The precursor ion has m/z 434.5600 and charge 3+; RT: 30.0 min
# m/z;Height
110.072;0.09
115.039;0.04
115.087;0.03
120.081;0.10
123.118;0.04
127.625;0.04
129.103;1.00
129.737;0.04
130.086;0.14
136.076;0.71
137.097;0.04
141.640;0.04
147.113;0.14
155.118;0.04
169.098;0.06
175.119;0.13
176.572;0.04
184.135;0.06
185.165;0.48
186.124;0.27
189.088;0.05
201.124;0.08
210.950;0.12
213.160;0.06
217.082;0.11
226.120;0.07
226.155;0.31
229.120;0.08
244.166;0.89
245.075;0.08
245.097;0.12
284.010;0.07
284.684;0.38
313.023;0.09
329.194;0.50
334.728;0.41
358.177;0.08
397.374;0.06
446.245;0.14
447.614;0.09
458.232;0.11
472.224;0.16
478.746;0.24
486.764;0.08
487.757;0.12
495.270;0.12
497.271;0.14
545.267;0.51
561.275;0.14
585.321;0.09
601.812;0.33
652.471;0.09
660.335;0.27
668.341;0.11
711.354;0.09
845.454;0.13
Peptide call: VLDEGKVN(deam)MAPK (0.90)
Chemical formula: C56H96N14O19S; Calculated monoisotopic mass: 1300.6697 Da; Precursor error: -8.8 ppm; Matched intensity: 49%; From protein: Transport and Golgi organization protein 1 homolog (MIA3, Q5JRA6); Species: Homo sapiens; Order taken from the database: G5-K6, M9-A10
Fragment annotation: y1 +K at 147.113, y2 +P at 244.166, y4 +MA at 446.245, y5 +N(deam) at 561.275, y6 +V at 660.335, y8 +GK at 845.454, y9^2 +E at 487.757, y10^2 +D at 545.267, y11^2 +L at 601.812, b2 +VL at 213.160, y1-18 at 129.103, y1-17 at 130.086, y2-18 at 226.155, y9-18^2 at 478.746, a2 at 185.165

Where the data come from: Biological source: Homo sapiens. The digestion used trypsin. Fragmentation was carried out by HCD.